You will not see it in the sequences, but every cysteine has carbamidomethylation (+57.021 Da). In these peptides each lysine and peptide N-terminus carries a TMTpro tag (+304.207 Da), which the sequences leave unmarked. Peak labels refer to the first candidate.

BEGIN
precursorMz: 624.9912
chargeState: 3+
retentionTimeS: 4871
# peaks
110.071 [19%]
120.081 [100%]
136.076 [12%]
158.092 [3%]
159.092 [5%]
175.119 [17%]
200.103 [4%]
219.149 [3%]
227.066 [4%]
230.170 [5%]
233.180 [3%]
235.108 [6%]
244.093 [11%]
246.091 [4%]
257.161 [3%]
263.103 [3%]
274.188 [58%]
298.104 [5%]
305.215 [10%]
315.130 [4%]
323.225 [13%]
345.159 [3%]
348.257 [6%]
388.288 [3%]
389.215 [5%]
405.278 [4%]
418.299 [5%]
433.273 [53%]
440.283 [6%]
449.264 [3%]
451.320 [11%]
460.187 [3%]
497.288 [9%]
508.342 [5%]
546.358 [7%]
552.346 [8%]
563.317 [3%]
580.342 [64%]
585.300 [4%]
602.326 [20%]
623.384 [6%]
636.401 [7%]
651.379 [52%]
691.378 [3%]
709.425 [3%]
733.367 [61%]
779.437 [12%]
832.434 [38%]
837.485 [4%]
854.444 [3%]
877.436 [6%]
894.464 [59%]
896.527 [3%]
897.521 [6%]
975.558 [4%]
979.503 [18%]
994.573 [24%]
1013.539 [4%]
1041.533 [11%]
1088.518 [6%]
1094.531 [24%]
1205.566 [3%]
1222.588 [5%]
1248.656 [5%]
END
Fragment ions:
m/z 175.119: y1
m/z 274.188: y2
m/z 389.215: y3
m/z 602.326: y5
m/z 733.367: y6
m/z 832.434: y7
m/z 979.503: y8
m/z 1094.531: y9
m/z 1222.588: y10
m/z 433.273: b1
m/z 580.342: b2
m/z 651.379: b3
m/z 779.437: b4
m/z 894.464: b5
m/z 1041.533: b6
m/z 158.092: y1-NH3
m/z 257.161: y2-NH3
m/z 585.300: y5-NH3
m/z 1205.566: y10-NH3
m/z 563.317: b2-NH3
m/z 877.436: b5-NH3
m/z 405.278: a1
m/z 552.346: a2
m/z 623.384: a3
m/z 1013.539: a6
m/z 200.103: internal AQ
m/z 235.108: internal DF-CO
m/z 244.093: internal QD
m/z 246.091: internal MN
m/z 263.103: internal DF
m/z 315.130: internal AQD
m/z 345.159: internal VMN
m/z 460.187: internal MNVD
m/z 120.081: imm F
m/z 305.215: whole tag
Match: QFAQDFVMNVDVR
Match probability: 99%
Modified residues: only the fixed ones; Molecular formula: C77[13C]7H130N20[15N]2O24S; Precursor error: -0.4 ppm; Explained intensity: 78%; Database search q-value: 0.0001; Neutral mass: 1871.952 Da

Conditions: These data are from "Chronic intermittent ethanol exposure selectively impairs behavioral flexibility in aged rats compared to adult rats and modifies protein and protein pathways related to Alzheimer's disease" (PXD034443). Sample organism: Rattus norvegicus. Conditions of this sample: material: hippocampus; time: aged (70 weeks old at start); tmt mix: ethanol gavage and water gavage rats; fraction: 3. Protein digestion was performed with trypsin. The data come from Q Exactive HF.